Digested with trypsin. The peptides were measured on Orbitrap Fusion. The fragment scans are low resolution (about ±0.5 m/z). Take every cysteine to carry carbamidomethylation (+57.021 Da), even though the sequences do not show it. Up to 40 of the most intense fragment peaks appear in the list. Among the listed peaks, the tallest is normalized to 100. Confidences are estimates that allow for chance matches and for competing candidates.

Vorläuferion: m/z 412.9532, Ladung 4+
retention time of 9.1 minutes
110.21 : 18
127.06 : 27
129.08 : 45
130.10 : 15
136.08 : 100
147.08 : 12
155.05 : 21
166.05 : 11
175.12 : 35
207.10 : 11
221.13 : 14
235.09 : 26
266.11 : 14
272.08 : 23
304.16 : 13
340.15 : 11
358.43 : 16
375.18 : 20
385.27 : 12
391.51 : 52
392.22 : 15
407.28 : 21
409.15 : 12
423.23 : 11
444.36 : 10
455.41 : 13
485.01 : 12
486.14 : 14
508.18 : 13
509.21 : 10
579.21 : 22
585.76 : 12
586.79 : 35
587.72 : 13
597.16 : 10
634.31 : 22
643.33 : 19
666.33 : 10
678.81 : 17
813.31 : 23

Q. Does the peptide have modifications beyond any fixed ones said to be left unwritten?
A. Yes, it is modified: oxidation on M6.

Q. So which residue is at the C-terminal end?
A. That is arginine (R).

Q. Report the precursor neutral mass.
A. 1647.784 Da [(m/z − 1.00728) × 4].

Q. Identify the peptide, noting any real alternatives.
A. YGPPHM(ox)HPHAVHPR
P(correct): 99%

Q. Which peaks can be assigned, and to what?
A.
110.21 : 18 [?]
127.06 : 27 [?]
129.08 : 45 [?]
130.10 : 15 [?]
136.08 : 100 [Y immonium]
147.08 : 12 [?]
155.05 : 21 [?]
166.05 : 11 [?]
175.12 : 35 [y1]
207.10 : 11 [?]
221.13 : 14 [b2]
235.09 : 26 [?]
266.11 : 14 [?]
272.08 : 23 [y2]
304.16 : 13 [?]
340.15 : 11 [?]
358.43 : 16 [?]
375.18 : 20 [?]
385.27 : 12 [?]
391.51 : 52 [?]
392.22 : 15 [?]
407.28 : 21 [y7(2+)]
409.15 : 12 [y3]
423.23 : 11 [?]
444.36 : 10 [?]
455.41 : 13 [?]
485.01 : 12 [?]
486.14 : 14 [?]
508.18 : 13 [y4]
509.21 : 10 [?]
579.21 : 22 [y5]
585.76 : 12 [?]
586.79 : 35 [?]
587.72 : 13 [?]
597.16 : 10 [?]
634.31 : 22 [?]
643.33 : 19 [?]
666.33 : 10 [y11(2+)]
678.81 : 17 [?]
813.31 : 23 [y7]

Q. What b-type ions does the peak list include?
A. b2.

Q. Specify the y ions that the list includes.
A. y1, y2, y3, y4, y5, y7 and y11.